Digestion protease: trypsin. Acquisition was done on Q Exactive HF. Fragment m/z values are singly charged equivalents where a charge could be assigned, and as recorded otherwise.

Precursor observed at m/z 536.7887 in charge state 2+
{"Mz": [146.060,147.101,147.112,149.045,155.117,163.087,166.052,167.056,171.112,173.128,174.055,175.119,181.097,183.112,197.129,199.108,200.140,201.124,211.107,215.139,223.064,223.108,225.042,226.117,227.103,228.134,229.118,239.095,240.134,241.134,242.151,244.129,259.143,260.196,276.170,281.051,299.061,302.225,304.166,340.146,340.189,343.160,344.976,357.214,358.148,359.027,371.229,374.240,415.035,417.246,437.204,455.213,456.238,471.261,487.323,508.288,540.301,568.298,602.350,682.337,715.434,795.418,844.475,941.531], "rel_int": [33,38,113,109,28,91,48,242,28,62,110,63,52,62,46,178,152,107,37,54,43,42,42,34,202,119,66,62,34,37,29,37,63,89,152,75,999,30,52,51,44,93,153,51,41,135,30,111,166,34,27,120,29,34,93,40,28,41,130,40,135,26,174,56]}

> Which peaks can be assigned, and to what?
| m/z | ion |
|---|---|
| 147.112 | y1 |
| 260.196 | y2 |
| 357.214 | y3-NH3 |
| 374.240 | y3 |
| 487.323 | y4 |
| 602.350 | y5 |
| 715.434 | y6 |
| 844.475 | y7 |
| 941.531 | y8 |

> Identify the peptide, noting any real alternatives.
MPEIDLNLK
Conf.: almost certain

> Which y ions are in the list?
y1, y2, y3, y4, y5, y6, y7 and y8.